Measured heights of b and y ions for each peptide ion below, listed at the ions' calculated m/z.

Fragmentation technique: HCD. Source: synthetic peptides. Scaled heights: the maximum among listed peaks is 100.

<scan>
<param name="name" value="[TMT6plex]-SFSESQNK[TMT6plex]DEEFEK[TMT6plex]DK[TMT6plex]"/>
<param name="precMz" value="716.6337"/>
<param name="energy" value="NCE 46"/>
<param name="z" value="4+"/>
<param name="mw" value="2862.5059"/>
<mass>317.202 376.276 424.784 464.271 489.305 491.303 551.303 562.839 627.361 680.345 683.872 691.882 741.385 749.396 767.377 805.907 848.561 870.428 895.436 977.603 1008.484 1009.479 1124.672 1497.784</mass>
<relInt>59 100 6 31 3 27 33 7 2 46 2 7 14 13 22 3 6 6 14 4 5 13 4 2</relInt>
<assignment>"b1" "y1" "y3^2+" "b2" "y4^2+" "y2" "b3" "y5^2+" "y6^2+" "b4" "b8^2+" "y7^2+" "b9^2+" "y8^2+" "b5" "b10^2+" "y3" "b11^2+" "b6" "y4" "b13^2+" "b7" "y5" "y8"</assignment>
</scan>

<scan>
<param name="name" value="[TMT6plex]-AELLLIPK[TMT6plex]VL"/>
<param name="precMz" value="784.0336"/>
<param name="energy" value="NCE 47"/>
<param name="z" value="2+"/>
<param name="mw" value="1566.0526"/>
<mass>231.170 301.207 430.250 456.328 543.334 588.428 656.418 668.952 685.481 769.502 798.565 882.586</mass>
<relInt>6 44 100 1 79 6 71 1 34 28 3 5</relInt>
<assignment>"y2" "b1" "b2" "y6^2+" "b3" "y3" "b4" "b8^2+" "y4" "b5" "y5" "b6"</assignment>
</scan>

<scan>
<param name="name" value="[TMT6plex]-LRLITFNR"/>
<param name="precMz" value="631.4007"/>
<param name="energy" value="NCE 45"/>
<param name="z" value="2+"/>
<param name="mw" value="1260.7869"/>
<mass>175.119 289.162 343.254 363.265 413.789 436.230 460.277 487.323 499.355 537.278 544.345 612.439 650.362 725.523 763.446 826.571 973.640</mass>
<relInt>100 9 23 4 5 7 2 3 16 11 6 5 10 4 19 5 4</relInt>
<assignment>"y1" "y2" "b1" "b4^2+" "b5^2+" "y3" "y7^2+" "b6^2+" "b2" "y4" "b7^2+" "b3" "y5" "b4" "y6" "b5" "b6"</assignment>
</scan>

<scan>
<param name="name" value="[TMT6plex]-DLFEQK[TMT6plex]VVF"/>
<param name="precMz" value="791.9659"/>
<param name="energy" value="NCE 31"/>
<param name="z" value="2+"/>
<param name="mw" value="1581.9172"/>
<mass>345.197 458.281 605.350 610.358 659.892 709.426 721.481 734.392 849.540 862.451 978.582 1125.651 1238.735</mass>
<relInt>17 9 10 44 82 100 7 17 15 8 12 16 15</relInt>
<assignment>"b1" "b2" "b3" "b6^2+" "b7^2+" "b8^2+" "y4" "b4" "y5" "b5" "y6" "y7" "y8"</assignment>
</scan>

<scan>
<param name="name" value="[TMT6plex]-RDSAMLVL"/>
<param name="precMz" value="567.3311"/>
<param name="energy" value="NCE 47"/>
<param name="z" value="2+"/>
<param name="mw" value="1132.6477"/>
<mass>132.102 231.170 330.187 344.254 386.271 395.708 452.250 501.298 588.330 659.367 748.391 790.408 903.492</mass>
<relInt>23 44 80 30 22 97 17 14 24 92 7 100 11</relInt>
<assignment>"y1" "y2" "b4^2+" "y3" "b1" "b5^2+" "b6^2+" "b2" "b3" "b4" "y7" "b5" "b6"</assignment>
</scan>

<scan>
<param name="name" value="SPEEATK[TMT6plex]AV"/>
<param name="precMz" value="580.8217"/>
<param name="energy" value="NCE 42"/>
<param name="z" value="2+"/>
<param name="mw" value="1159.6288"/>
<mass>185.092 314.135 443.177 546.381 647.429 718.466 847.509 976.551</mass>
<relInt>77 59 22 52 71 100 52 42</relInt>
<assignment>"b2" "b3" "b4" "y3" "y4" "y5" "y6" "y7"</assignment>
</scan>

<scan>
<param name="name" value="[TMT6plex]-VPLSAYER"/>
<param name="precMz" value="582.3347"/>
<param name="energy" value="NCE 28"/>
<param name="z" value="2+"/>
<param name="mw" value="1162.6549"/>
<mass>175.119 304.162 329.239 418.219 426.291 467.225 538.262 539.375 625.294 626.407 697.445 738.378 835.431 860.508 989.551</mass>
<relInt>26 1 57 2 1 1 2 4 5 7 16 3 100 7 9</relInt>
<assignment>"y1" "y2" "b1" "y7^2+" "b2" "y3" "y4" "b3" "y5" "b4" "b5" "y6" "y7" "b6" "b7"</assignment>
</scan>

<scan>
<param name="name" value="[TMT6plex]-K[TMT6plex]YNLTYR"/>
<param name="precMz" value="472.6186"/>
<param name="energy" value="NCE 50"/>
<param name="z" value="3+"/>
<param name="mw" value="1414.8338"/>
<mass>175.119 294.218 338.182 375.749 432.771 439.230 489.313 552.314 587.428 621.368 666.357 750.491 829.420 864.534</mass>
<relInt>100 26 20 27 68 11 3 9 6 2 9 2 9 5</relInt>
<assignment>"y1" "b1^2+" "y2" "b2^2+" "b3^2+" "y3" "b4^2+" "y4" "b1" "b6^2+" "y5" "b2" "y6" "b3"</assignment>
</scan>

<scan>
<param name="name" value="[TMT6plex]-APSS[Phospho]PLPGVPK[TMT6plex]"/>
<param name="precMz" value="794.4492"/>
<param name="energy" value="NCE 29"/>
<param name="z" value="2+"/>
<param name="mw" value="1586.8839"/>
<mass>301.207 363.739 376.276 398.260 473.328 485.292 572.397 629.418 644.349 652.290 726.471 862.427 936.608 1115.570 1287.691</mass>
<relInt>53 5 16 4 100 5 2 3 11 3 64 11 30 6 3</relInt>
<assignment>"b1" "y5^2+" "y1" "b2" "y2" "b3" "y3" "y4" "y10^2+" "b4" "y5" "b6" "y7" "b9" "y10"</assignment>
</scan>

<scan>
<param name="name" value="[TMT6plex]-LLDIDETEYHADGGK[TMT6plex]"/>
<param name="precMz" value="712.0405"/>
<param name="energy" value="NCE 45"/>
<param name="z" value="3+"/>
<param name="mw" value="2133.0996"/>
<mass>343.254 376.276 407.224 433.297 456.338 490.319 571.365 605.346 676.383 684.449 799.476 813.442 928.519 1029.567 1158.609</mass>
<relInt>82 68 4 11 38 56 100 35 37 17 65 7 25 10 10</relInt>
<assignment>"b1" "y1" "y6^2+" "y2" "b2" "y3" "b3" "y4" "y5" "b4" "b5" "y6" "b6" "b7" "b8"</assignment>
</scan>

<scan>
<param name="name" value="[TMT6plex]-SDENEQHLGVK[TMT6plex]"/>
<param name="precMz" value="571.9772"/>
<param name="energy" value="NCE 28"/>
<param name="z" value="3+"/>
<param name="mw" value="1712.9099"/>
<mass>376.276 391.758 432.229 455.787 475.344 520.309 532.366 535.241 561.272 577.330 591.783 620.294 641.851 645.450 669.828 675.315 782.509 804.357 932.416 1069.475</mass>
<relInt>18 23 5 7 9 1 98 100 4 3 50 14 3 44 7 6 8 15 33 1</relInt>
<assignment>"y1" "y5^2+" "b2" "y6^2+" "y2" "y7^2+" "y3" "b7^2+" "b3" "y8^2+" "b8^2+" "b9^2+" "y9^2+" "y4" "b10^2+" "b4" "y5" "b5" "b6" "b7"</assignment>
</scan>